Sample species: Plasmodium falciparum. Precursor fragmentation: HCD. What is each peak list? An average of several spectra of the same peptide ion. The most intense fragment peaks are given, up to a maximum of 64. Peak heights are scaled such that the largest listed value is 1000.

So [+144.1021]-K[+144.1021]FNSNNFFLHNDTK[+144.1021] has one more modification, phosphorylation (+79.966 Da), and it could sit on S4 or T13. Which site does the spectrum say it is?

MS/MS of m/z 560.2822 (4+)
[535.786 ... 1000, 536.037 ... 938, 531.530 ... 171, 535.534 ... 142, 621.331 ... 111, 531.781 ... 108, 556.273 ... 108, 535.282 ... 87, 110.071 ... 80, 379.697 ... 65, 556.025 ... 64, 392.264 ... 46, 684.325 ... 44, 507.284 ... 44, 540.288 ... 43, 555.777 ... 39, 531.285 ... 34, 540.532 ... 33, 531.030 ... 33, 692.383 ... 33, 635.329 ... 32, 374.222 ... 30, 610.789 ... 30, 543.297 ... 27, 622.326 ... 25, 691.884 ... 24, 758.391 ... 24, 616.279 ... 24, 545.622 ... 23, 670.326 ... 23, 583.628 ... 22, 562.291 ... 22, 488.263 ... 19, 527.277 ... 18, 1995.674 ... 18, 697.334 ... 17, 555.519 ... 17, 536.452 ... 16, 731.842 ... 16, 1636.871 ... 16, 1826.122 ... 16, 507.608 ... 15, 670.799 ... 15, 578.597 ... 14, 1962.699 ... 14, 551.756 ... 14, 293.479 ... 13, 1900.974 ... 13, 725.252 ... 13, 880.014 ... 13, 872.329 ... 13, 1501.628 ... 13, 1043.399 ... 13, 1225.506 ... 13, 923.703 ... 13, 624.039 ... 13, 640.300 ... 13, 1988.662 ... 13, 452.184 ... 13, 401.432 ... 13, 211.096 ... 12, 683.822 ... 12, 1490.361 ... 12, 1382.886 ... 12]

Looking at y5^2+ at 379.697, y2 at 392.264 and y4 at 621.331, the match is with S4, not with T13. S4 bears the modification, and the peptide is [+144.1021]-K[+144.1021]FNS[+79.9663]NNFFLHNDTK[+144.1021].

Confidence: 99%
Peak assignments: H immonium = 110.071; b4-H3PO4^2+ = 374.222; y5^2+ = 379.697; y2 = 392.264; b6-H3PO4^2+ = 488.263; y3 = 507.284; prec-H3PO4^4+ = 535.786; prec-H3PO4^4+ isotope = 536.037; prec-H2O^4+ = 555.777; prec-NH3^4+ = 556.025; prec-NH3^4+ isotope = 556.273; b7^2+ = 610.789; b12^3+ = 616.279; y4 = 621.331; y4 isotope = 622.326; b8-H3PO4^2+ = 635.329; b8^2+ = 684.325; b9-H3PO4^2+ = 691.884; b9-H3PO4^2+ isotope = 692.383; y10^2+ = 697.334; b9-H2O^2+ = 731.842; y5 = 758.391